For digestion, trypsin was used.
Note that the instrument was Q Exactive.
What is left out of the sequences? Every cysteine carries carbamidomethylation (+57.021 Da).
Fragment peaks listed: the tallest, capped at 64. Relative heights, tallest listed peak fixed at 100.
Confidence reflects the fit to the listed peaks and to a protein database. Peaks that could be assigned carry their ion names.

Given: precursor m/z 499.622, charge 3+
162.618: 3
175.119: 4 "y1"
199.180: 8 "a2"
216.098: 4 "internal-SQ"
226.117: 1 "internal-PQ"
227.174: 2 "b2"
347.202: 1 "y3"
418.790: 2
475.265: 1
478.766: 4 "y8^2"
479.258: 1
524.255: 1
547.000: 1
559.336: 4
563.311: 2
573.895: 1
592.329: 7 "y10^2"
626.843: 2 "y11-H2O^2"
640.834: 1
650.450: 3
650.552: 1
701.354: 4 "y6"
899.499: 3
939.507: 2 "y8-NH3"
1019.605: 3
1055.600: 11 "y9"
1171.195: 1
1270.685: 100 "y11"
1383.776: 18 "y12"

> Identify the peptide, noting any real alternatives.
LLSQVVRPQETAR
Confidence in the match: very strong, 99%

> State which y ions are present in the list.
y1, y3, y6, y8, y9, y10, y11 and y12.

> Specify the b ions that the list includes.
b2.

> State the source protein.
Zinc finger CCCH domain-containing protein 13-like isoform X1 (LOC113105321, A0A6P6PPA1, Carassius auratus), residues 954 to 966.